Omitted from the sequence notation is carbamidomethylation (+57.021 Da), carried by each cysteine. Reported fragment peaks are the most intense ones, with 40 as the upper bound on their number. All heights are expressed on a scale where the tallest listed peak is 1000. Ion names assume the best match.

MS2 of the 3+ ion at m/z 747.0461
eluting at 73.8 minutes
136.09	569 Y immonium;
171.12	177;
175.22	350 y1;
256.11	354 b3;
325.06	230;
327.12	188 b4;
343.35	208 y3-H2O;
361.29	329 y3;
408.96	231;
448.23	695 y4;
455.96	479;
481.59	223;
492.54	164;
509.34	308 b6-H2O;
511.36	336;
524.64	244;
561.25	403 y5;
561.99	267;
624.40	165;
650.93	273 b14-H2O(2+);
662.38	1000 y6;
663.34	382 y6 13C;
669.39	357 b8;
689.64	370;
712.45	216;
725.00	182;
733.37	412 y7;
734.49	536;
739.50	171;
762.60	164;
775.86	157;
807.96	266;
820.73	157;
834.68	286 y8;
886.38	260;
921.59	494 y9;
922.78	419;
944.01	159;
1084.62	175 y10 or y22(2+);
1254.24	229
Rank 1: ASPASLAALANTSYSTATISADR
Probability: 99%
Competing matches: none
PTMs: none; Chemical formula: C94H155N27O36; Intensity explained: 54%; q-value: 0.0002; Order not fixed by the main ion series: A1-P3, S5-A8, L9-Y14, A21-D22

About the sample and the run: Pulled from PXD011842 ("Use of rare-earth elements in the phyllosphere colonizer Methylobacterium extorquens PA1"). The specimen is from Methylorubrum extorquens PA1. Sample conditions: strain: PA1; material: bacterial cells; setting: in planta (Arabidopsis thaliana phyllosphere). Protein digestion was performed with trypsin. Mass spectrometer: Orbitrap Fusion. Fragmentation method: HCD. Expect fragment mass errors of up to 0.5 m/z.